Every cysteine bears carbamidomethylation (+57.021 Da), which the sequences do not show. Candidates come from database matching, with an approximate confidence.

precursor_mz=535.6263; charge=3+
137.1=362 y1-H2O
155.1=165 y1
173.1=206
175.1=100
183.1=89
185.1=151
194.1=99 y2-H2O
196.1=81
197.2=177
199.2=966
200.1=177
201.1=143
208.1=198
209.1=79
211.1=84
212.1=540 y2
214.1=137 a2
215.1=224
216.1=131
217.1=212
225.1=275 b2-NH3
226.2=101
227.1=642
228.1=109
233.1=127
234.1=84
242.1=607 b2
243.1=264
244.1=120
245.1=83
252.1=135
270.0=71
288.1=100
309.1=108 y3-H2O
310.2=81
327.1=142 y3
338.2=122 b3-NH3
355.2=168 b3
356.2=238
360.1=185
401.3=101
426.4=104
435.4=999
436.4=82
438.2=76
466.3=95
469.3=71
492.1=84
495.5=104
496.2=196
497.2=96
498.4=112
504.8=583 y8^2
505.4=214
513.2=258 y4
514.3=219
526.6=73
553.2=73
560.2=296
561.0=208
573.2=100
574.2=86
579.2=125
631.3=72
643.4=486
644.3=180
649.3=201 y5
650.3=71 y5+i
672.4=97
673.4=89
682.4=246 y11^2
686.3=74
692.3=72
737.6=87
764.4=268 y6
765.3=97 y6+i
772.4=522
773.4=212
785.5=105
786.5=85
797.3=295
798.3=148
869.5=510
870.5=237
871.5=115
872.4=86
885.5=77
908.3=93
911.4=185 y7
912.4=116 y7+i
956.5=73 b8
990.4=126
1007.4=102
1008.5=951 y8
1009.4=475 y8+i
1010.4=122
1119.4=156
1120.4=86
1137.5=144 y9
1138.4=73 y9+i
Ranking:
* LQLLEPFDK(+8)WDGK(+8) (confidence 99%)
Calculated monoisotopic mass: 1603.8581 Da
Precursor error: -0.6 ppm
Explained intensity: 33%
Backbone bonds with an ion: 11 of 12
Order not shown by the fragments: L1-Q2

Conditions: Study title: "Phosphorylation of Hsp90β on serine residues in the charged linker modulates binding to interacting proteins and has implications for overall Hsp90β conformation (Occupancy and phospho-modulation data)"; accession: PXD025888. The sample was obtained from Homo sapiens. What were the spectra measured on? Orbitrap Fusion. Low-resolution MS/MS; allow 0.5 m/z on fragment masses.